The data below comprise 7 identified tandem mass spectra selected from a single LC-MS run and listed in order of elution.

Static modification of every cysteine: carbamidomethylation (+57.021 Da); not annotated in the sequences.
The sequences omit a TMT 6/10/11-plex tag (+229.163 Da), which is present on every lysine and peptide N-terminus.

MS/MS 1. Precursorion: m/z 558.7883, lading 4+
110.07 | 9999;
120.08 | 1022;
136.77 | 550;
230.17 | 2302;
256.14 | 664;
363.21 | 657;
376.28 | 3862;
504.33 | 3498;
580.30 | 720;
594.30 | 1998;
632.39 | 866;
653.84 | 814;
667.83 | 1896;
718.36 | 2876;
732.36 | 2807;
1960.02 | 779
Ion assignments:
376.28	y1
504.33	y2
632.39	y3
594.30	b8²⁺
667.83	b9²⁺
732.36	b10²⁺
110.07	imm. H
120.08	imm. F
230.17	cleaved tag
First choice: NQTAEREEFEHQQK
Reliability: 0.90
Close rivals: none found
Precursor mass error: -4.3 ppm | Protein: Heat shock cognate 71 kDa protein (hspa8, Q90473) | Species: Danio rerio | Order not fixed by the main ion series: N1-E8

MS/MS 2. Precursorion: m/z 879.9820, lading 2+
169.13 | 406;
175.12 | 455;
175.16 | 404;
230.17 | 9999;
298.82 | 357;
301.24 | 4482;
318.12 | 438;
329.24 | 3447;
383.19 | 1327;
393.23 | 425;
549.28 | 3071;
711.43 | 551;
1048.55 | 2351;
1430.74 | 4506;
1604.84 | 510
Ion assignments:
175.12	y1
549.28	y4
1048.55	y9
1430.74	y13
329.24	b1
711.43	b5
318.12	y2-NH3
301.24	a1
383.19	int. PVAD
230.17	cleaved tag
First choice: VPVADVSVVDLTCR
Reliability: 0.90
Close rivals: none found
Precursor mass error: -3.1 ppm | Protein: Glyceraldehyde-3-phosphate dehydrogenase 2 (gapdh-2, Q5MJ86) | Species: Danio rerio | Order not fixed by the main ion series: P2-D5, V6-D10, L11-C13

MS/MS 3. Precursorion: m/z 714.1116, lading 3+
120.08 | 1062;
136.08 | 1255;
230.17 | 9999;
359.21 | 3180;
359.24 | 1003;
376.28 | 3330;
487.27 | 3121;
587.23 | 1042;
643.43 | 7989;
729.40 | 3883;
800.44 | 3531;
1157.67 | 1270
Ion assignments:
376.28	y1
643.43	y4
359.21	b1
487.27	b2
729.40	b4
800.44	b5
230.17	cleaved tag
First choice: EQIEAILNKPGLK
Reliability: 0.99
Close rivals: none found
Precursor mass error: -4.9 ppm | Protein: aldose reductase (akr1b1.2, Q1JPZ2) | Species: Danio rerio | Order not fixed by the main ion series: I3-E4, I6-K9, P10-L12

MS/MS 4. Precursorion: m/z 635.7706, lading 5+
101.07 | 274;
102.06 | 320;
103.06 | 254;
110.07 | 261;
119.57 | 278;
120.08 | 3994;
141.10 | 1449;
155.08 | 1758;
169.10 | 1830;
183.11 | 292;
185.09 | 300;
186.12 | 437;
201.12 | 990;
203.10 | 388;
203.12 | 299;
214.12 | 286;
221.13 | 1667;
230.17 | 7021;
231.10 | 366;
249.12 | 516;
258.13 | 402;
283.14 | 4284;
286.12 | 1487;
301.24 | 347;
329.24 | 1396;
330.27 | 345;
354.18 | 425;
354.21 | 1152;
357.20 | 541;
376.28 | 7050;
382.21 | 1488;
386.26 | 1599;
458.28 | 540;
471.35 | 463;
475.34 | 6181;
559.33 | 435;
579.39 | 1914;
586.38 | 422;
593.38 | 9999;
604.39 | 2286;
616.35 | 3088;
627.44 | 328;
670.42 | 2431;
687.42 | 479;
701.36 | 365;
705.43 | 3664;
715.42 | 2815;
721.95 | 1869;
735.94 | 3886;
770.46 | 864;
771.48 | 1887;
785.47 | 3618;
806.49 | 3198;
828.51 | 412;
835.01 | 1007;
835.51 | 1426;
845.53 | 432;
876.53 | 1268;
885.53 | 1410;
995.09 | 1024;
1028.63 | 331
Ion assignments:
376.28	y1
475.34	y2
604.39	y3
705.43	y4
806.49	y5
329.24	b1
458.28	b2
559.33	b3
616.35	b4
715.42	b5
828.51	b6
593.38	b7²⁺
670.42	b9²⁺
735.94	b10²⁺
785.47	b11²⁺
835.01	b12²⁺
885.53	b13²⁺
586.38	y3-H2O
687.42	y4-H2O
876.53	b13-H2O²⁺
301.24	a1
141.10	int. AP-CO
155.08	int. PG
169.10	int. AP
183.11	int. VT-H2O
185.09	int. TT-H2O
186.12	int. NV-CO
201.12	int. VT
203.10	int. TT
214.12	int. NV
221.13	int. TF-CO
231.10	int. ET
249.12	int. TF
283.14	int. PAN
286.12	int. PGM
354.18	int. APAN
382.21	int. PANV
471.35	int. LK
627.44	int. GVLK
102.06	imm. E
120.08	imm. F
230.17	cleaved tag
835.51	b12²⁺ iso1
First choice: VETGVLKPGMVVTFAPANVTTEVK
Reliability: 0.99
Close rivals: none found
Precursor mass error: -5.5 ppm | Protein: Elongation factor 1-alpha (eef1a, Q92005) | Species: Danio rerio | Order not fixed by the main ion series: P8-G9, F14-V19

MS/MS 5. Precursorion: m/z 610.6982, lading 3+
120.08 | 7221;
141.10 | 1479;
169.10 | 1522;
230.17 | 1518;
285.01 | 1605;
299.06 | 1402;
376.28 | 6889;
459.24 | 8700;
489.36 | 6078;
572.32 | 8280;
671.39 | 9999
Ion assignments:
376.28	y1
489.36	y2
459.24	b2
572.32	b3
671.39	b4
141.10	int. PA-CO
169.10	int. PA
120.08	imm. F
230.17	cleaved tag
First choice: NDLVPAFQNLLK
Reliability: 0.90
Close rivals: none found
Precursor mass error: -4.9 ppm | Order not fixed by the main ion series: N1-D2, P5-L10

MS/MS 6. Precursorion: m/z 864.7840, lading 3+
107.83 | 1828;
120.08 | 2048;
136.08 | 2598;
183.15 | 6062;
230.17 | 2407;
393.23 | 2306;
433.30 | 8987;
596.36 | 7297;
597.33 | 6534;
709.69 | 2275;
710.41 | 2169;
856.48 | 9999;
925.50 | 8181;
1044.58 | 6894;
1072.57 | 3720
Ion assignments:
433.30	y2
596.36	y3
856.48	y5
393.23	b1
597.33	b3
710.41	b4
925.50	b7
1072.57	b8
1044.58	a8
120.08	imm. F
136.08	imm. Y
230.17	cleaved tag
First choice: YFGLGTGFPLQYYPYYGK
Reliability: 0.90
Close rivals: none found
Precursor mass error: -7.9 ppm | Protein: Sodium/potassium-transporting ATPase subunit beta (atp1b1a, Q6NYH5) | Species: Danio rerio | Order not fixed by the main ion series: F2-G3, G5-G7, P9-Y13, P14-Y15, G17-K18

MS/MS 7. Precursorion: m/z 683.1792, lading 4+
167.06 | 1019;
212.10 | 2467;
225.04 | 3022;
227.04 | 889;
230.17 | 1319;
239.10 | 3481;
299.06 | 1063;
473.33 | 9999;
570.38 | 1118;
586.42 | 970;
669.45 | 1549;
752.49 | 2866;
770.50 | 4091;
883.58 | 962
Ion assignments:
473.33	y2
586.42	y3
570.38	b4
669.45	b5
770.50	b6
883.58	b7
752.49	b6-H2O
212.10	int. PN
230.17	cleaved tag
First choice: LLGGVTIAQGGVLPNIQAVLLPK
Reliability: 0.90
Close rivals: none found
Precursor mass error: -3.9 ppm | Order not fixed by the main ion series: L1-G4, A8-L20, P22-K23

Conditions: Origin (species): Danio rerio. Zebrafish were exposed for 21 days to the aromatase inhibitor fadrozole at 0, 0.1, 1 and 10 µg/L in a fish short-term reproduction assay to link aromatase inhibition with reproductive effects. Liver and gonad proteomes of each sex were quantified by TMT-6plex, with the dose groups and replicates pooled into one multiplexed run per tissue. Sample details: material: testis; time: 21 days exposure. Protease for the digest: trypsin. Mass spectrometer: Q Exactive.